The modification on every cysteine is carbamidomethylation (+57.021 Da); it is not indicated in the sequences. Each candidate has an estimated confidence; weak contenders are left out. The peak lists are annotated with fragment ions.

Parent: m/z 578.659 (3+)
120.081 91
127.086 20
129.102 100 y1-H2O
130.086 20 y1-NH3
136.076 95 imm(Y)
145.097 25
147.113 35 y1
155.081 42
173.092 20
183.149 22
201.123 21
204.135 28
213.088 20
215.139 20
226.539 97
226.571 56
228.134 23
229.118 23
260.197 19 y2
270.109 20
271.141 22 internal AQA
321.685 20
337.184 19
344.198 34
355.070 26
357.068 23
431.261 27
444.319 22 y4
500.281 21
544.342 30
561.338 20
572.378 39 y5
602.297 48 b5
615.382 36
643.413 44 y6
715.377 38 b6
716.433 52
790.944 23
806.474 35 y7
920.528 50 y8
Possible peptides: {"MDKNLLVNYAQAILK": 0.99}
Formula: C78H132N20O22S
Matched intensity: 40%
Cleavages seen: 9 of 14
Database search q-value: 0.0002
Measured neutral mass: 1732.955 Da
Residues whose order the peaks leave open: M1-L5, A12-I13

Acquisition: The origin of the sample is Fervidobacterium pennivorans DSM 9078. Conditions of this sample: strain: DSM 9078; genome: CP003260. Enzyme: trypsin. Analysis was carried out on Orbitrap Exploris 480.